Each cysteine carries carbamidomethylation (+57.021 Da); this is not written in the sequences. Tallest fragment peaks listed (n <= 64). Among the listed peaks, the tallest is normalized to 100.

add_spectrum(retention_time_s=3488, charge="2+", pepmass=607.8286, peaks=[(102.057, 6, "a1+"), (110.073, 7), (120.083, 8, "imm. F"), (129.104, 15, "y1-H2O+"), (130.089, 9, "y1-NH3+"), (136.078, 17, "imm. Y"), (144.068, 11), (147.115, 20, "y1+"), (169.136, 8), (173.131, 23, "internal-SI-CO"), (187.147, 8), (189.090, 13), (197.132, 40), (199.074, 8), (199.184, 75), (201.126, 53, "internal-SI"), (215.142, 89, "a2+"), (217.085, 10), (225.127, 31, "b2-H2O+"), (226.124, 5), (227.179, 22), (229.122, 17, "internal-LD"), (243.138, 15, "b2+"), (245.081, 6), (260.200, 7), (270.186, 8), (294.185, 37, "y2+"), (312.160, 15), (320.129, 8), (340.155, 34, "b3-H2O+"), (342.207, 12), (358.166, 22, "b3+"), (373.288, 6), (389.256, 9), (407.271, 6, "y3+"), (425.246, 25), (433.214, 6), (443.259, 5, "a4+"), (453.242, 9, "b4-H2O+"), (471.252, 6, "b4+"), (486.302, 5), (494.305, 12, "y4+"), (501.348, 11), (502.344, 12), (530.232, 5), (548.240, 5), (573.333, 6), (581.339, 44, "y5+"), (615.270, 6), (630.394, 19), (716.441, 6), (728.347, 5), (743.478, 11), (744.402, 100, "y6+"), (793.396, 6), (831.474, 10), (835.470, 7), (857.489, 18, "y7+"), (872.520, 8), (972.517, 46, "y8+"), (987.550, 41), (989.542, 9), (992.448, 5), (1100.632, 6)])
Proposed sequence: ELDIYSSIFK
Estimated probability: 0.99
Formula: C57H87N11O18; Monoisotopic mass: 1213.6231 Da; Error: +16.1 ppm; Explained intensity: 57%; Bond coverage: 8 of 9; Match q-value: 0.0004; Observed mass: 1213.643 Da
Another precursor seems to contribute: LLDEIEGALLK (2+, m/z 607.37): b2+ 227.18, y2+ 260.20, b3+ 342.21, y3+ 373.29, y5+ 501.35, y6+ 630.39, y7+ 743.48, y8+ 872.52, y9+ 987.55, y10+ 1100.63

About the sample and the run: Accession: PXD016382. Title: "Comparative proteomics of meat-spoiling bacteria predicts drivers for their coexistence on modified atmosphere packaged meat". Sample details: material: bacterial cells; medium: meat simulation medium; time: exponential growth phase. The protease here was trypsin. Mass spectrometer: Q Exactive HF-X. Fragmentation method: HCD.